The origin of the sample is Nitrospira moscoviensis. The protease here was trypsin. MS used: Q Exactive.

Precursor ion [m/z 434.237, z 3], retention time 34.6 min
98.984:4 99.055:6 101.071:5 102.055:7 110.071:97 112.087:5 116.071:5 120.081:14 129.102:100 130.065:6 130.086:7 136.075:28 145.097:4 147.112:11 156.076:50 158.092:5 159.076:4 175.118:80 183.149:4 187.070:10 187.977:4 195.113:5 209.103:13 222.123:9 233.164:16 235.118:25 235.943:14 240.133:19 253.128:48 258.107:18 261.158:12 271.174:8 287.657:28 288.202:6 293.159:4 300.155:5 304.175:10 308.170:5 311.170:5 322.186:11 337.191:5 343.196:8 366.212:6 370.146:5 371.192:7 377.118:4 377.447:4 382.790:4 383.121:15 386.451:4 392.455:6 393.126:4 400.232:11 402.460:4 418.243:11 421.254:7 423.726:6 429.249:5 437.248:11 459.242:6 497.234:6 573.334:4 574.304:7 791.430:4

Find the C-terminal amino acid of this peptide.
It is histidine (H).

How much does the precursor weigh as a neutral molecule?
A neutral mass of 1299.689 Da follows from (m/z − 1.00728) × 3.

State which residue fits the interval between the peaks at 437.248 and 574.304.
A gap of 137.056 fits histidine (H), residue mass 137.059.

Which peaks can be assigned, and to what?
* 156.076 = y1 +H
* 253.128 = y2 +P
* 366.212 = y3 +L
* 437.248 = y4 +A
* 574.304 = y5 +H
* 287.657 = y5^2
* 337.191 = y6^2 +V
* 429.249 = y8^2 +AL
* 235.118 = y2-H2O
* 240.133 = b2-H2O
* 311.170 = b3-H2O
* 497.234 = b5-H2O
* 423.726 = b8-H2O^2
* 459.242 = b9-H2O^2
* 102.055 = a1
* 258.107 = int. ADA
* 300.155 = int. DAL
* 308.170 = int. VHA
* 322.186 = int. HAL
* 371.192 = int. ADAL
* 421.254 = int. ALVH
* 110.071 = imm H

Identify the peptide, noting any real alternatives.
EKADALVHALPH - 0.99